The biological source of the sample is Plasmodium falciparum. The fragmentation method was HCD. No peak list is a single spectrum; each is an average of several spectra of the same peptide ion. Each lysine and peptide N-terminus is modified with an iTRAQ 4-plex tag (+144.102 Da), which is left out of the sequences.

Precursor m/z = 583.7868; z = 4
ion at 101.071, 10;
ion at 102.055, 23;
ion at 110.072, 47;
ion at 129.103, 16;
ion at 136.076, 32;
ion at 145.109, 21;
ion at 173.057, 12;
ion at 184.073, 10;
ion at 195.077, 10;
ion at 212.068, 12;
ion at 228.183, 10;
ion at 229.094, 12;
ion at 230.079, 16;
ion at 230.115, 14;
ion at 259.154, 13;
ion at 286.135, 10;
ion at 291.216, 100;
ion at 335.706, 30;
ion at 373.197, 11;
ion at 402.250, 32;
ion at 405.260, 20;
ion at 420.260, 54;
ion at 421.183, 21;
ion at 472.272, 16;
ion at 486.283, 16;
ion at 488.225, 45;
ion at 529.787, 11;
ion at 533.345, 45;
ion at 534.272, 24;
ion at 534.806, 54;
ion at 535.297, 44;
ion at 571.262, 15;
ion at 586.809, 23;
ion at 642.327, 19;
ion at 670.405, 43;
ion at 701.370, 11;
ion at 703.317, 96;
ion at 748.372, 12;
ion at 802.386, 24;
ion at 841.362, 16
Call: NNDTNVETQNDSSVHIEK (99%)
PTMs: only the fixed ones
Molecular formula: C89[13C]6H154N28[15N]2O38
Calculated monoisotopic mass: 2331.1182 Da
Bond coverage: 12 of 17
Stretches of unproven order: T4-N5, E7-Q9, S12-V14
Peak identities:
  101.071 imm. Q
  102.055 imm. E
  110.072 imm. H
  145.109 tag ion
  230.079 internal-ND
  230.115 internal-TQ
  259.154 b1
  291.216 y1
  335.706 y4²⁺
  373.197 b2
  402.250 y2-H2O
  420.260 y2
  472.272 y7²⁺
  488.225 b3
  529.787 y8²⁺
  533.345 y3
  571.262 b4-H2O
  586.809 y9²⁺
  642.327 y10-NH3²⁺
  670.405 y4
  703.317 b5
  802.386 b6